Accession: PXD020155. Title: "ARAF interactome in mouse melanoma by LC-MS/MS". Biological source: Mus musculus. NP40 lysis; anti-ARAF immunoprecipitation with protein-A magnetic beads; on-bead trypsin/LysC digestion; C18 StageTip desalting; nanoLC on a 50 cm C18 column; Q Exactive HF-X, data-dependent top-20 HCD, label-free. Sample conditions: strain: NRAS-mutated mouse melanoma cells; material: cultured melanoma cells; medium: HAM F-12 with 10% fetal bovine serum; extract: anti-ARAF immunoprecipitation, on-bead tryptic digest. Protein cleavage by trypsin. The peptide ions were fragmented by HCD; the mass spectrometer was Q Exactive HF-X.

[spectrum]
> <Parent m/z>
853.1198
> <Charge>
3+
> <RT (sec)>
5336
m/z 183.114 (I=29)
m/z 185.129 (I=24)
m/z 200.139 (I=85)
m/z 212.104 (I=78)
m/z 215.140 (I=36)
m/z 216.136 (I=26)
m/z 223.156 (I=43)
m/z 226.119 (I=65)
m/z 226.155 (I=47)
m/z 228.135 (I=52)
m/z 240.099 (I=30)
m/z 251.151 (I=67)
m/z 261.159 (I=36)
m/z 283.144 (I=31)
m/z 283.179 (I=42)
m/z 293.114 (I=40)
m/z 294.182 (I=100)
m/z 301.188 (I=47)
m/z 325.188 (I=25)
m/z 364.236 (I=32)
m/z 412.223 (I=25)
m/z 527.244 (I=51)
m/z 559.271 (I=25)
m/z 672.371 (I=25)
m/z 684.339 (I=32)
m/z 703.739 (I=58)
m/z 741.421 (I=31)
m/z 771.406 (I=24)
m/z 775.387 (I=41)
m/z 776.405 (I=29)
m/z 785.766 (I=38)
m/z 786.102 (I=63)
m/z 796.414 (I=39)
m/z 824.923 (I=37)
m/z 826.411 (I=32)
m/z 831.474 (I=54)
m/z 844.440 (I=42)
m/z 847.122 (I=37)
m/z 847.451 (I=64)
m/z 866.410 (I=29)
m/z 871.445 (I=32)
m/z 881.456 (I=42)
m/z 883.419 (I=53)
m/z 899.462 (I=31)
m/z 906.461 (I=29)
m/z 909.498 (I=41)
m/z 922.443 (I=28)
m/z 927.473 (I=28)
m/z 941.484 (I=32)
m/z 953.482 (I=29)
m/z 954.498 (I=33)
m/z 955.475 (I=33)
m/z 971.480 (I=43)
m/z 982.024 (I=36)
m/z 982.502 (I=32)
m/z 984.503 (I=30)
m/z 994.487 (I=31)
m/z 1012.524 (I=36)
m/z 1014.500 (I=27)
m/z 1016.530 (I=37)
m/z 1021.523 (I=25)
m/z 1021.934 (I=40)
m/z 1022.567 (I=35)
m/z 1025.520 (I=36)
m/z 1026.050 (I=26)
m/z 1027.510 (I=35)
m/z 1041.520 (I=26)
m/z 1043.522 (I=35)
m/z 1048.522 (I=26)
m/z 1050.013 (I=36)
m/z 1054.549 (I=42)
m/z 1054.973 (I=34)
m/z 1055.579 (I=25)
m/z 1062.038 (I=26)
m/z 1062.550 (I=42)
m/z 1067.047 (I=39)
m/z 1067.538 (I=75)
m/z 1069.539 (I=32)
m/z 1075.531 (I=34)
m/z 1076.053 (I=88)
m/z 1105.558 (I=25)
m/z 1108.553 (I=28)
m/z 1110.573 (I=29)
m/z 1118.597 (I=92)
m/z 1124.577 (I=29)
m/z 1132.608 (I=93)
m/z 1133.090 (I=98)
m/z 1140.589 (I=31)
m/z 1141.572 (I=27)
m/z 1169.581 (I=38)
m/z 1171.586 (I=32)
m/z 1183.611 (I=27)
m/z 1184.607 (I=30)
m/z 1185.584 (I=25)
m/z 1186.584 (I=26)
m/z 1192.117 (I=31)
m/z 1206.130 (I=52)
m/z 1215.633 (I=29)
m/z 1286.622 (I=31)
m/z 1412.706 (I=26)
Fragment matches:
ion	m/z
y2 +FK	294.18
y8	796.41
y9 +L	909.50
y21^3+	785.77
b13^2+	775.39
b14^2+ +V	824.92
b15^2+ +L	881.46
b17^2+ +SG	953.48
b18^2+ +G	982.02
b19^2+ +S	1025.52
b20^2+ +T	1076.05
b21^2+ +L	1132.61
b22^2+ +F	1206.13
b19-H2O^2+	1016.53
b20-H2O^2+	1067.05
b20-NH3^2+	1067.54
precursor-H2O^3+	847.12
precursor-NH3^3+	847.45
y21^3+ isotope	786.10
Leading candidate: SDMDLRRTLFSNIVLSGGSTLFK (confidence 90%)
Modifications: none
Molecular formula: C112H185N31O35S
Error: +0.2 ppm
Cleavages seen: 10 of 22
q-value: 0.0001
Precursor neutral mass: 2556.338 Da
Order taken from the database: S1-D2, M3-I13, S16-G17